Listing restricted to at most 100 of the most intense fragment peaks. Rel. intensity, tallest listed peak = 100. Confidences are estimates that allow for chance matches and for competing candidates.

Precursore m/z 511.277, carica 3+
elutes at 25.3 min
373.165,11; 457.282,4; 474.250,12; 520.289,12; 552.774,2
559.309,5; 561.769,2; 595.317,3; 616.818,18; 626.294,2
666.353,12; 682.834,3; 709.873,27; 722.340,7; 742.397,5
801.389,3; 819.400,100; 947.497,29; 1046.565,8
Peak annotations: 520.289 = y4, 819.400 = y7, 947.497 = y8, 474.250 = y8^2+, 1046.565 = y9, 559.309 = y10^2+, 616.818 = y11^2+, 666.353 = y12^2+, 709.873 = y13^2+, 801.389 = y7-H2O
What it could be:
- ISVDAVKPSDTFPR | firm
Modified residues: none
Explained intensity: 85%
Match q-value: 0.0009
Order not fixed by the main ion series: P8-D10, T11-R14

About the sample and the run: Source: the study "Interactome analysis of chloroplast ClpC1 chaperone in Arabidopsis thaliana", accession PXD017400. This sample is of Arabidopsis thaliana origin. Recorded for this sample: material: rosette leaf, StrepTactin affinity eluate. Enzyme used for proteolysis: trypsin. Instrument = Q Exactive.